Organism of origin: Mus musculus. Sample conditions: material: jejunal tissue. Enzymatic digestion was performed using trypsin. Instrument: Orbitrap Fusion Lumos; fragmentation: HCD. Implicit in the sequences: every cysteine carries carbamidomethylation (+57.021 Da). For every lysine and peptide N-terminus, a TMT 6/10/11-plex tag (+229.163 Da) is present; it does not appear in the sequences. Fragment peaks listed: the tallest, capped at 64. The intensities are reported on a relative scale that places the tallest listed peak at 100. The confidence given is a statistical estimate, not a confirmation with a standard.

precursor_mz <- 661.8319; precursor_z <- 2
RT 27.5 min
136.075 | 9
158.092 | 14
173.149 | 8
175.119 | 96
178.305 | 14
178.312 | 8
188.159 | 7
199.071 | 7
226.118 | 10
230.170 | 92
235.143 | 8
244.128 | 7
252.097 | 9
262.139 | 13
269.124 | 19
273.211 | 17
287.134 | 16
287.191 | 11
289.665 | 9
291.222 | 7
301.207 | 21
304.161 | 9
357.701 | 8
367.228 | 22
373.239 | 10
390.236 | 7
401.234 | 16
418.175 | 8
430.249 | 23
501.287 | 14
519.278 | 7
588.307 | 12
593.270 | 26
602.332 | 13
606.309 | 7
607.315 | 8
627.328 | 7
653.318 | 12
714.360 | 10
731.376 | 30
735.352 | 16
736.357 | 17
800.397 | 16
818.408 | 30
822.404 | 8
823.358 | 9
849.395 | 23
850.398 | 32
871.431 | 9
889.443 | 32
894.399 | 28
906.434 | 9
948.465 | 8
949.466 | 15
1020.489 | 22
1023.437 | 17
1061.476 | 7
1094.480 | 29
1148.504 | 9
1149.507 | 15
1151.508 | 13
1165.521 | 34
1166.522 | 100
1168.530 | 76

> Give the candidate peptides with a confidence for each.
GMTSENVAER
Match probability: 99%

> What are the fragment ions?
  175.119 y1+
  230.170 intact tag
  849.395 b6+
  735.352 b5+
  287.134 y2-NH3+
  158.092 y1-NH3+
  588.307 y5+
  653.318 prec-NH3++
  287.191 b1+
  304.161 y2+
  948.465 b7+
  606.309 b4+
  390.236 a2+
  519.278 b3+

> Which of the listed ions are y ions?
y1, y2 and y5.

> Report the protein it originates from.
3-ketoacyl-CoA thiolase A, peroxisomal (Acaa1a, Q921H8), residues 182 to 191.

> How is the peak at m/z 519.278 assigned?
The ion b3+ gives the peak at m/z 519.278; it corresponds to the first 3 residues (GMT), charge 1+.